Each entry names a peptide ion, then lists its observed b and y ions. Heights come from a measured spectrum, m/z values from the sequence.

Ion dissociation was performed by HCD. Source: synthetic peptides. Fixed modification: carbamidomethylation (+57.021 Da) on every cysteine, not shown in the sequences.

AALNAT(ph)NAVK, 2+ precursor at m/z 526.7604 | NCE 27
143.081 (32) "b2"; 147.113 (37) "y1"; 246.181 (12) "y2"; 256.166 (23) "b3"; 317.218 (9) "y3"; 370.208 (8) "b4";
399.181 (9) "y7²⁺"; 431.261 (13) "y4"; 441.246 (4) "b5"; 455.723 (52) "y8²⁺"; 491.242 (8) "y9²⁺"; 612.275 (7) "y5";
683.312 (30) "y6"; 797.355 (100) "y7"; 910.439 (39) "y8"

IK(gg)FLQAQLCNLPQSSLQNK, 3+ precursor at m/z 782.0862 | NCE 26
147.113 (5) "y1"; 261.156 (9) "y2"; 356.229 (5) "b2"; 372.724 (2) "b5²⁺"; 389.214 (3) "y3"; 451.241 (31) "y8²⁺";
472.272 (8) "b7²⁺"; 502.298 (2) "y4"; 503.298 (3) "b3"; 507.783 (3) "y9²⁺"; 528.814 (6) "b8²⁺"; 589.330 (7) "y5";
608.829 (4) "b9²⁺"; 616.382 (4) "b4"; 665.850 (7) "b10²⁺"; 676.362 (11) "y6"; 701.361 (3) "y12²⁺"; 722.392 (26) "b11²⁺";
744.440 (11) "b5"; 804.421 (5) "y7"; 815.477 (7) "b6"; 901.474 (100) "y8"; 943.536 (13) "b7"; 1014.558 (6) "y9";
1056.620 (11) "b8"; 1128.601 (8) "y10"; 1288.631 (7) "y11"; 1330.694 (3) "b10"; 1401.715 (3) "y12"; 1443.778 (5) "b11"

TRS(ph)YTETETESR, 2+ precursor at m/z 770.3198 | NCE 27
175.119 (16) "y1"; 258.156 (38) "b2"; 262.151 (100) "y2"; 391.194 (7) "y3"; 425.154 (40) "b3"; 492.241 (51) "y4";
621.284 (13) "y5"; 683.264 (6) "b11²⁺"; 689.265 (10) "b5"; 719.796 (16) "y11²⁺"; 722.332 (58) "y6"; 818.308 (28) "b6";
851.374 (17) "y7"; 952.422 (56) "y8"; 1048.398 (22) "b8"; 1115.485 (73) "y9"; 1278.489 (52) "b10"; 1282.484 (36) "y10"

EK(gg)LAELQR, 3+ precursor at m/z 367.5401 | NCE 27
175.119 (32) "y1"; 208.634 (8) "y3²⁺"; 303.178 (75) "y2"; 372.188 (21) "b2"; 416.262 (100) "y3"; 485.272 (18) "b3";
486.285 (5) "y7²⁺"; 545.304 (86) "y4"; 556.309 (6) "b4"; 616.341 (43) "y5"; 685.352 (6) "b5"; 729.425 (12) "y6"

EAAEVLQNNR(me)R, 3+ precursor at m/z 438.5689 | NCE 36
175.119 (25) "y1"; 201.087 (45) "b2"; 272.124 (5) "b3"; 287.164 (9) "y4²⁺"; 351.194 (15) "y5²⁺"; 407.736 (55) "y6²⁺";
457.270 (100) "y7²⁺"; 521.791 (63) "y8²⁺"; 557.310 (61) "y9²⁺"; 592.828 (10) "y10²⁺"; 701.380 (2) "y5"